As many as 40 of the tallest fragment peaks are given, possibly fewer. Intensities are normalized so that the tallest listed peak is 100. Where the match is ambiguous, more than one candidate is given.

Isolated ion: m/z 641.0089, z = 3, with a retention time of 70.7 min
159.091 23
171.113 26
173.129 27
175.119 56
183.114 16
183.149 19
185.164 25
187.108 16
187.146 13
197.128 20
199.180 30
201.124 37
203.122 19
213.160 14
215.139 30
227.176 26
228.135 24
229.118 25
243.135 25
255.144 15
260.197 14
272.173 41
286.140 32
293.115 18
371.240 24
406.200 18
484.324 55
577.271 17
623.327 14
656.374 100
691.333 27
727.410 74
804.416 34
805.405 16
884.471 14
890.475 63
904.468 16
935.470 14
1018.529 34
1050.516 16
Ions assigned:
171.113  b2+
175.119  y1+
185.164  internal LV-CO
197.128  internal VP
201.124  internal DL-CO
213.160  internal LV
215.139  internal EL-CO
228.135  internal VQ
229.118  internal DL
243.135  internal EL
255.144  y2-NH3+
272.173  y2+
286.140  b3+
293.115  internal YE
371.240  y3+
406.200  internal LYE
484.324  y4+
656.374  y6+
691.333  b6+
727.410  y7+
804.416  b7+
890.475  y8+
1018.529  y9+
Suggested sequence: VADLYELVQYAGN[+0.9840]IVPR
P(correct): 0.98
Modified residues: deamidation on N13
Elemental formula: C88H137N21O27
Monoisotopic mass: 1919.9993 Da
Error: +2.9 ppm
Explained intensity: 73%
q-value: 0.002
Measured neutral mass: 1920.005 Da

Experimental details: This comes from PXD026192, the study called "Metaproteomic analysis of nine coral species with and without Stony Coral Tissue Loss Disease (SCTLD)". The proteins underwent trypsin digestion. Acquisition instrument: Orbitrap Fusion Lumos.